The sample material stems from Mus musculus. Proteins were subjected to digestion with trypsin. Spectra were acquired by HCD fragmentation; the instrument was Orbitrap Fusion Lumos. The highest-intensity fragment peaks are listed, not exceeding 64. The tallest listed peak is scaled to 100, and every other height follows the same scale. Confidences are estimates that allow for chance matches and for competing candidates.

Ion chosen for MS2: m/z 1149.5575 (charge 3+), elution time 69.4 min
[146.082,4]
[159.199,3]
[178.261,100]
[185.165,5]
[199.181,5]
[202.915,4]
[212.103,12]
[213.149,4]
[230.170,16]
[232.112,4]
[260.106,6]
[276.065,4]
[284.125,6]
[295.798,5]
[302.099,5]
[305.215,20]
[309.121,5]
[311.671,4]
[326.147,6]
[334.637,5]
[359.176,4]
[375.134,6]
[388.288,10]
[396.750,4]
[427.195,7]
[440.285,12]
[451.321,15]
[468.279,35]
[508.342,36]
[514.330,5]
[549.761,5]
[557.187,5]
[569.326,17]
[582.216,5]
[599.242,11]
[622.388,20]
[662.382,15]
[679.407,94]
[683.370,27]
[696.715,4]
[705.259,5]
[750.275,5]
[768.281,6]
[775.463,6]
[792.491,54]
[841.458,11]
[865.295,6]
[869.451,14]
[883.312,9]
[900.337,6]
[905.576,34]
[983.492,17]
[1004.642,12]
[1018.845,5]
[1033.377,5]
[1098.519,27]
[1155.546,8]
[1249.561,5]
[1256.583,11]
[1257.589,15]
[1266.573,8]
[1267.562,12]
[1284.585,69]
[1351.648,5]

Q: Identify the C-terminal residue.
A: Lysine, symbol K.

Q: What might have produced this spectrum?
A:
  [TMTpro]-YTNWNDGEPNNTGDGEDC[Carbamidomethyl]VVILGNGK[TMTpro] [confident, 99%]

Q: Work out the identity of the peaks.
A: 212.10 is int PN | 232.11 is int C[Carbamidomethyl]V-CO | 260.11 is int C[Carbamidomethyl]V | 276.07 is int DC[Carbamidomethyl] | 284.13 is int GEP | 302.10 is int DGE | 305.22 is tag ion | 326.15 is int PNN | 359.18 is int C[Carbamidomethyl]VV | 375.13 is int DC[Carbamidomethyl]V | 396.75 is y5++ | 427.20 is int PNNT | 440.29 is a1+ | 451.32 is y1+ | 468.28 is b1+ | 508.34 is y2+ | 569.33 is b2+ | 599.24 is int PNNTGD | 622.39 is y3+ | 662.38 is y4-NH3+ | 679.41 is y4+ | 683.37 is b3+ | 775.46 is y5-NH3+ | 792.49 is y5+ | 841.46 is a4+ | 869.45 is b4+ | 905.58 is y6+ | 983.49 is b5+ | 1004.64 is y7+ | 1098.52 is b6+ | 1155.55 is b7+ | 1256.58 is a8+ | 1257.59 is a8+ isotope | 1266.57 is b8-H2O+ | 1267.56 is b8-NH3+ | 1284.59 is b8+